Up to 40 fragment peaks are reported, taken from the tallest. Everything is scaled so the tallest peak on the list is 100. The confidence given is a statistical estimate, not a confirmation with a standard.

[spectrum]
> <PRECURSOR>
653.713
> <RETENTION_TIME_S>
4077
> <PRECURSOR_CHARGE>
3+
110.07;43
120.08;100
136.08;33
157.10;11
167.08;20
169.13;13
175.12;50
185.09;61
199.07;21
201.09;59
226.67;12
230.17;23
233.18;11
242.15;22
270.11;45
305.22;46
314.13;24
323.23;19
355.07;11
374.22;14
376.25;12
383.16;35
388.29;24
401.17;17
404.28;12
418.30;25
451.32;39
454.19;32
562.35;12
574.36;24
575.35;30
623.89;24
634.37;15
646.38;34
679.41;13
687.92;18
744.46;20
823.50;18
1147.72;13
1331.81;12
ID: [Acetyl]-AAESALQVVEK[TMTpro]LQAR (99%)
Intensity explained: 41% | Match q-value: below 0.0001 | Precursor neutral mass: 1958.117 Da | Order taken from the database: A1-A2, V9-L12, Q13-A14
Peak identities:
  185.09 b2
  175.12 y1
  305.22 intact tag
  383.16 b4-H2O
  454.19 b5-H2O
  623.89 y8^2
  314.13 b3
  574.36 y7^2
  167.08 b2-H2O
  744.46 y10^2
  687.92 y9^2
  823.50 y12^2
  401.17 b4
  374.22 y3
  1147.72 y7
  679.41 y9-NH3^2
  157.10 a2

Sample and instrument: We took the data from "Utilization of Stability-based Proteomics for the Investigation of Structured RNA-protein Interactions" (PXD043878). The specimen is from Homo sapiens. LNCaP nuclear lysates treated with RNA ligands; SPROX, TPP or triple helix pulldown; iFASP digestion, TMT 16-plex labelling, offline C18 cleanup; LC-MS/MS on Orbitrap Exploris 480. Sample details: strain: LNCaP; material: nuclear lysate. The proteins underwent trypsin digestion. MS instrument: Orbitrap Exploris 480 | fragmentation: HCD.